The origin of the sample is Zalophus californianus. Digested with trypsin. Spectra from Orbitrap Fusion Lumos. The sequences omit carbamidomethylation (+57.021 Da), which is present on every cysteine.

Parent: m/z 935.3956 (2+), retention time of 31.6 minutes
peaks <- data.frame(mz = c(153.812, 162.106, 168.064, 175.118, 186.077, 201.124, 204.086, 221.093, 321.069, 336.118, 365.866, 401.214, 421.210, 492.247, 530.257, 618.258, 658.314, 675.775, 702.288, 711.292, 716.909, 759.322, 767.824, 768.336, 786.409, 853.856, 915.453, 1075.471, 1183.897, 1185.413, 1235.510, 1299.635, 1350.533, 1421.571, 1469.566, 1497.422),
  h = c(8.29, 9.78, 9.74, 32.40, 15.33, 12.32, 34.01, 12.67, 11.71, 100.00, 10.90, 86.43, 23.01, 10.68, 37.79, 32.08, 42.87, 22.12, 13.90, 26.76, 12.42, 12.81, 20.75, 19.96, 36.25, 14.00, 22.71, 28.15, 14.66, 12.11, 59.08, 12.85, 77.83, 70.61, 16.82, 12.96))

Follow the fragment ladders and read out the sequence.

Precursor m/z 935.3956 at 2+ works out to 1868.777 Da neutral mass.

In the y series, reading runs from the C-terminus and begins at water plus a proton (19.018):
y1 175.118: +156.100 = R
y3 401.214: +226.096 = a gap (could be E + P, in either order)
y4 530.257: +129.043 = E
y5 658.314: +128.057 = Q
y6 786.409: +128.095 = K
y7 915.453: +129.044 = E
y8 1075.471: +160.018 = C(+57.02)
y9 1235.510: +160.039 = C(+57.02)
y10 1350.533: +115.023 = D
y11 1421.571: +71.038 = A
Whole peptide (MH+) minus the last y ion: 448.21 = an unassigned stretch

b series, N-terminal residue first, counted from a proton (1.007):
b2 221.093: +220.086 = a gap (could be G + Y, in either order)
b3 336.118: +115.025 = D
b? 1469.566: +1133.448 = an unassigned stretch
From the final b ion to the full peptide (MH+, water subtracted): 382.21 = an unassigned stretch

Between the cleavages of b 336.118 and y 1421.571, by the precursor mass: 113.10 = L/I

Combined: <220.086>DLADCCEKQE<226.096>R. These steps give only the mass of each gap. I and L are not distinguished.

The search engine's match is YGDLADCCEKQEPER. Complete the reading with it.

- YG: calculated 220.085, observed 220.086
- PE: calculated 226.095, observed 226.096
Total: 1868.767 Da calculated, 1868.777 Da from the precursor.

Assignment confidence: secure
Ion assignments:
175.118	y1
401.214	y3
530.257	y4
658.314	y5
786.409	y6
915.453	y7
1075.471	y8
1235.510	y9
618.258	y9²⁺
1350.533	y10
675.775	y10²⁺
1421.571	y11
711.292	y11²⁺
767.824	y12²⁺
853.856	y14²⁺
221.093	b2
336.118	b3
1469.566	b12
702.288	y11-H2O²⁺
759.322	y12-NH3²⁺
321.069	internal CC